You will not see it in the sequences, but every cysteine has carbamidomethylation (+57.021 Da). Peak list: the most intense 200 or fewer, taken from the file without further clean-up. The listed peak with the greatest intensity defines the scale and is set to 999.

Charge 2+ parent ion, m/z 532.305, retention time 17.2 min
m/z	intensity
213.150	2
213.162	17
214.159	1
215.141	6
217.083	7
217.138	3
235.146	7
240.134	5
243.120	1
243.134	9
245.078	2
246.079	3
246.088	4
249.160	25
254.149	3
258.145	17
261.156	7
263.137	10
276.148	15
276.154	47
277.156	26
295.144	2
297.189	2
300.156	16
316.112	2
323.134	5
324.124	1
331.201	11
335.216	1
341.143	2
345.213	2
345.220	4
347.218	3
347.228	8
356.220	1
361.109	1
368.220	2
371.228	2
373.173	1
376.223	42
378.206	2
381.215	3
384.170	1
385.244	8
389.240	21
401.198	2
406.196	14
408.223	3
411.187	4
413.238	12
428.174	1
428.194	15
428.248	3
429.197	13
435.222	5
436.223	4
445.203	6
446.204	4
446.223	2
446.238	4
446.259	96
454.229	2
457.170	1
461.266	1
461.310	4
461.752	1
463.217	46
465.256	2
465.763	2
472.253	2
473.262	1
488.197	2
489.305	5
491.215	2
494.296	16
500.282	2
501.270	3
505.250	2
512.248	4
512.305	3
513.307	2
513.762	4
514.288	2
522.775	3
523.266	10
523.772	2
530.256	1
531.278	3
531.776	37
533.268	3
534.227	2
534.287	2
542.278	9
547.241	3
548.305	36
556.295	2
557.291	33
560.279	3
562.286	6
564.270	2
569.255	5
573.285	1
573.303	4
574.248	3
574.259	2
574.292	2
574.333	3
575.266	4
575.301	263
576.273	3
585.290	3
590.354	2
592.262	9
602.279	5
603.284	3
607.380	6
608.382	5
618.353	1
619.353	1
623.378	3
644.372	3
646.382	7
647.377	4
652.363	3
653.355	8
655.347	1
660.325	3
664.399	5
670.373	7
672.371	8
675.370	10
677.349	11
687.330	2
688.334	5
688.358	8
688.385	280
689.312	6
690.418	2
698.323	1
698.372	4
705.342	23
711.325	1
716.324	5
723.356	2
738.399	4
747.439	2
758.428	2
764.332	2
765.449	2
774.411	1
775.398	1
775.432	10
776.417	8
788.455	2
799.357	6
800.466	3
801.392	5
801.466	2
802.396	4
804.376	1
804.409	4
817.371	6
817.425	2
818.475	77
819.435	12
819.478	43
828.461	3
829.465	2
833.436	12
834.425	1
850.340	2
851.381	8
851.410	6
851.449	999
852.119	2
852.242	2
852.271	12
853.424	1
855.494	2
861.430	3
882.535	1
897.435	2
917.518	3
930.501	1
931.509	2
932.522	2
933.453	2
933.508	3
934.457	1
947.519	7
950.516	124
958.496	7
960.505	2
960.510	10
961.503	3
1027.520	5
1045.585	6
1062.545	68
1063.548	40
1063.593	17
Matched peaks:
m/z 276.154: y2
m/z 389.240: y3
m/z 446.259: y4
m/z 575.301: y5
m/z 688.385: y6
m/z 851.449: y7
m/z 950.516: y8
m/z 213.162: b2
m/z 376.223: b3
m/z 489.305: b4
m/z 618.353: b5
m/z 675.370: b6
m/z 788.455: b7
m/z 258.145: y2-18
m/z 371.228: y3-18
m/z 428.248: y4-18
m/z 557.291: y5-18
m/z 670.373: y6-18
m/z 833.436: y7-18
m/z 834.425: y7-17
m/z 461.310: a4
m/z 590.354: a5
m/z 647.377: a6
m/z 243.134: LE internal
m/z 249.160: YL-28 internal
m/z 263.137: VY internal
m/z 277.156: YL internal
m/z 300.156: LEG internal
m/z 406.196: YLE internal
m/z 413.238: LEGI internal
m/z 429.197: EGIE internal
m/z 463.217: YLEG internal
Proposed peptide: LVYLEGIEK
Probability correct: 99%
Close rivals: n/a
Modified residues: none | Matched intensity: 69% | Bonds covered: 7 of 8 | Protein match: Small ribosomal subunit protein uS2 (rpsB, B2UPX6) | Taxon: Akkermansia muciniphila | Precursor neutral mass: 1062.595 Da | Order not shown by the fragments: E8-K9

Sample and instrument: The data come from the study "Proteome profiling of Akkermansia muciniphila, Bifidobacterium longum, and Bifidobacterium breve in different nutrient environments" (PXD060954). Species sampled: Akkermansia muciniphila ATCC BAA-835. Recorded for this sample: strain: ATCC BAA-835; treatment: monoculture; medium: BHI base medium; material: cell pellet; time: 24 h. Protein cleavage by trypsin. Instrument of acquisition: timsTOF Pro.